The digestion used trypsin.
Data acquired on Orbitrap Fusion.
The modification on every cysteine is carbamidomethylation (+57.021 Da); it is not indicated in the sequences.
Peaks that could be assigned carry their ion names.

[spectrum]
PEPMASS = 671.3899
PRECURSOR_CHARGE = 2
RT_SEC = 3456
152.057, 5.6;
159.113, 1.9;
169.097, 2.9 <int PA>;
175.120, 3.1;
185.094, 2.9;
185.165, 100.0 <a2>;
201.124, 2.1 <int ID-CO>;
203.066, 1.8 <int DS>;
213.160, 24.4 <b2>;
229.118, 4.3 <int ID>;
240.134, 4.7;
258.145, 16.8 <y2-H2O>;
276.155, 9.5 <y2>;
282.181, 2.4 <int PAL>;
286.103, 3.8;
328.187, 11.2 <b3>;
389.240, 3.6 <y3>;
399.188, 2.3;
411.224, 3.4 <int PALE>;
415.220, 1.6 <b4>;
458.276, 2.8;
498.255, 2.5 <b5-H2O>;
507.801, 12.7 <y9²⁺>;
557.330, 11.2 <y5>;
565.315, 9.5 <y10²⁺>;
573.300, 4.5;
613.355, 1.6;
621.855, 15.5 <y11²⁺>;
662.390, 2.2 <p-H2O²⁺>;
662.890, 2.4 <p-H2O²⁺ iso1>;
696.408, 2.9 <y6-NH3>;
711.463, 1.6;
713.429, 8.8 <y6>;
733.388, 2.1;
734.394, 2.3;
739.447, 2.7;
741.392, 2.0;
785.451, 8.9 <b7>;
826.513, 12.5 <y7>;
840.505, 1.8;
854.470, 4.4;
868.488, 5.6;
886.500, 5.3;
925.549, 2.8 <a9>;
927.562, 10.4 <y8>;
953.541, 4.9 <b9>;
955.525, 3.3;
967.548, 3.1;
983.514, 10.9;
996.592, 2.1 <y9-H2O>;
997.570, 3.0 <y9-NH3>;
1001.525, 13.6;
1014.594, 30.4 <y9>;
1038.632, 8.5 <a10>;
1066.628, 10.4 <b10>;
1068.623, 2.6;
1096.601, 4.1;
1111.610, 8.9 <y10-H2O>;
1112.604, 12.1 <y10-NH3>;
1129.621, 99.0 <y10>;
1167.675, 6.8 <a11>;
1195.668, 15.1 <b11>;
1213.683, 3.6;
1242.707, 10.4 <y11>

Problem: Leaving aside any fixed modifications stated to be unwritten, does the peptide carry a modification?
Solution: Nope.

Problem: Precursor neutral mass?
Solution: The value is 1340.765 Da, the product of (m/z − 1.00728) and 2.

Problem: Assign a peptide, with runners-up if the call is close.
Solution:
1) VIDSTIRPALEK (0.99)